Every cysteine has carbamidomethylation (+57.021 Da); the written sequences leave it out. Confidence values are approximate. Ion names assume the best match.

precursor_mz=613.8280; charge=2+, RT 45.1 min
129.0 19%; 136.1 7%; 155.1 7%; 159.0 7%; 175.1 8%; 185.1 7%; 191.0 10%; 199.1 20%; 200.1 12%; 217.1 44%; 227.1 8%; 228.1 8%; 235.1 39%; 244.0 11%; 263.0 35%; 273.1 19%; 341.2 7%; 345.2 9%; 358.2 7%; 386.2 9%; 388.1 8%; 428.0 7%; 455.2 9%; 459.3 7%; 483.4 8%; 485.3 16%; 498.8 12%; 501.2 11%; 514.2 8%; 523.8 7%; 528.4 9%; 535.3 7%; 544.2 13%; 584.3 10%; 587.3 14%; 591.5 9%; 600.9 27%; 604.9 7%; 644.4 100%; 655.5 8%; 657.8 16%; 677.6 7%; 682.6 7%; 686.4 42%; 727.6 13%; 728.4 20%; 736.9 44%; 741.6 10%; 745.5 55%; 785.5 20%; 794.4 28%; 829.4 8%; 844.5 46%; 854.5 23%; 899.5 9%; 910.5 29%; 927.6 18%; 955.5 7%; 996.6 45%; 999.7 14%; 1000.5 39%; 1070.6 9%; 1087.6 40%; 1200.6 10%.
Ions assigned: 155.1 y1 | 159.0 imm(W) | 199.1 a2 | 227.1 b2 | 341.2 y2 | 485.3 y4 | 584.3 y5 | 604.9 precursor-18^2 | 655.5 y6 | 829.4 b8 | 899.5 y8 | 1000.5 y9
Candidates: {"ILTDEAVSGWK(+8.01)": "leaning, 80%"}

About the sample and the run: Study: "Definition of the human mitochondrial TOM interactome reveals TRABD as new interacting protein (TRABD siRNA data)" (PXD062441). The sample material stems from Homo sapiens. Sample conditions: strain: HEK293 Flp-In T-REx; material: whole cell lysate; medium: SILAC DMEM high glucose with 10% dialyzed FBS; time: 72 h after siRNA transfection; silac mix: TRABD siRNA versus non-targeting siRNA. The sample was digested using trypsin. The fragmentation method was HCD, and the measurements were made on Orbitrap Ascend. Fragment m/z values are accurate only to about 0.5.